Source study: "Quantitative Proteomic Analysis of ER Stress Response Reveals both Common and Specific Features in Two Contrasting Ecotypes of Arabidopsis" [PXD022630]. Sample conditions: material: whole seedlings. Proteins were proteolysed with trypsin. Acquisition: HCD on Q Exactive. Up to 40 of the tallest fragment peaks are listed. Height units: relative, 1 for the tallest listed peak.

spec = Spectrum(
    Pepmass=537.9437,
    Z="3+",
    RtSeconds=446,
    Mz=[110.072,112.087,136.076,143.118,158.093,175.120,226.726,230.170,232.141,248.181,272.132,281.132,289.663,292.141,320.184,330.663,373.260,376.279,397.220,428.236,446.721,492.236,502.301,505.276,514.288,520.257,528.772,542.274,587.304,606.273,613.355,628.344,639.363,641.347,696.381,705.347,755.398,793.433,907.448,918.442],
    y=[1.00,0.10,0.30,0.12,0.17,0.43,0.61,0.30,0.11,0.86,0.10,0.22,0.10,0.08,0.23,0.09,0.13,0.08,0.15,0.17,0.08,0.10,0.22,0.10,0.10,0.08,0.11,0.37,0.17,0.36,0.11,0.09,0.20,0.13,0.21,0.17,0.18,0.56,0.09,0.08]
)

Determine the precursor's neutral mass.
1610.809 Da, obtained as 3 × (m/z − 1.00728).

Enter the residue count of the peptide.
The peptide has 12 residues.

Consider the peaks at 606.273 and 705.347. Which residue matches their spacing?
The peaks are 99.074 apart, matching valine (V) with residue mass 99.068.

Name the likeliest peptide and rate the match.
[TMT6plex]-M[Oxidation]DNVNPGHEVVR
Certainty: good

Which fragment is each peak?
110.072 -> H immonium; 793.433 -> y7; 175.120 -> y1; 542.274 -> b3-CH4SO; 606.273 -> b3; 230.170 -> tag ion; 320.184 -> y5++; 502.301 -> y4; 696.381 -> y6; 639.363 -> y5; 755.398 -> b5-CH4SO; 705.347 -> b4; 158.093 -> y1-NH3; 428.236 -> b2-CH4SO; 397.220 -> y7++; 641.347 -> b4-CH4SO; 373.260 -> y3; 112.087 -> R-NH3 immonium; 492.236 -> b2; 292.141 -> int. PGH; 520.257 -> int. PGHEV

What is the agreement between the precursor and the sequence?
The calculated value is m/z 537.9419, and the resulting error is +3.4 ppm.